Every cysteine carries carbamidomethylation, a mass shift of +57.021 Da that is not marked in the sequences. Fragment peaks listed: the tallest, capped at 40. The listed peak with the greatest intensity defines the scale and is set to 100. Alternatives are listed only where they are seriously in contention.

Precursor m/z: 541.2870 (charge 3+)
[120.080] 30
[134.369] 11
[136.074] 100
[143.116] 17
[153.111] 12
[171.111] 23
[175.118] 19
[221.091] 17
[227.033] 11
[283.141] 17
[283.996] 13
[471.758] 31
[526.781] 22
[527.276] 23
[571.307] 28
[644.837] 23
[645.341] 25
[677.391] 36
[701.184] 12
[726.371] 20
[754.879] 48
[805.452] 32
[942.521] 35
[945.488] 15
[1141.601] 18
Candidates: {"LGYFAQHQLEFLR": 0.99}
Mods: none
Chemical formula: C77H112N20O19
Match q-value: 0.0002
Stretches of unproven order: A5-Q6, L9-L12
Peak annotations: immonium Y at 136.074; y12 2+ at 754.879; y5 at 677.391; y7 at 942.521; y6 at 805.452; y7 2+ at 471.758; immonium F at 120.080; y9 2+ at 571.307; y10 2+ isotope at 645.341; y10 2+ at 644.837; b2 at 171.111; y8-NH3 2+ at 527.276; y8-H2O 2+ at 526.781; y11 2+ at 726.371; y1 at 175.118; y9 at 1141.601; a2 at 143.116; internal GY at 221.091

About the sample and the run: Protein cleavage by trypsin. Acquisition: HCD on Orbitrap Exploris 480.